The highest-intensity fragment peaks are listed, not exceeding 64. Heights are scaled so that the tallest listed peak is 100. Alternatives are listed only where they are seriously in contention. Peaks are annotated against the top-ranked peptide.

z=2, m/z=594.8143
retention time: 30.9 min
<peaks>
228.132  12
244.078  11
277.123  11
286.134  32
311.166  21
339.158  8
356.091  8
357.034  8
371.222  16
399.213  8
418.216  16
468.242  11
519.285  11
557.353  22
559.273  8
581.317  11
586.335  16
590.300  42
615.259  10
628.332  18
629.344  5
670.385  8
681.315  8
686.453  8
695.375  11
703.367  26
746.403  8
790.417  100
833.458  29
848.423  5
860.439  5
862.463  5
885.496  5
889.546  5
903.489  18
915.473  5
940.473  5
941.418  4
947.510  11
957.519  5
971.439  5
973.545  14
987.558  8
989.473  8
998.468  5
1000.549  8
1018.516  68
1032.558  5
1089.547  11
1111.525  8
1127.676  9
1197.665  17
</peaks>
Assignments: 418.216 -> y3 +WGR; 519.285 -> y4 +T; 590.300 -> y5 +A; 703.367 -> y6 +L; 790.417 -> y7 +S; 903.489 -> y8 +I; 1018.516 -> y9 +D; 1089.547 -> y10 +A; 286.134 -> b3 +VAD; 399.213 -> b4 +I; 670.385 -> b7 +SLA; 957.519 -> b9 +TW; 885.496 -> y8-H2O; 1000.549 -> y9-H2O; 468.242 -> b5-H2O; 581.317 -> b6-H2O; 371.222 -> a4
Match: VADISLATWGR
Confidence: almost certain
Close rivals: none in contention
PTMs: none
Molecular formula: C53H85N15O16
Share of listed intensity explained: 53%
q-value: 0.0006
Protein match: Adenosylhomocysteinase (Cadr_000021238, A0A5N4CUT4)
Position in protein: 9-19
Species: Camelus dromedarius
Neutral mass: 1187.614 Da
Order not fixed by the main ion series: G10-R11

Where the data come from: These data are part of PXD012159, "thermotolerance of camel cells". Origin (species): Camelus dromedarius. The peptides result from digestion with trypsin. The instrument was TripleTOF 5600.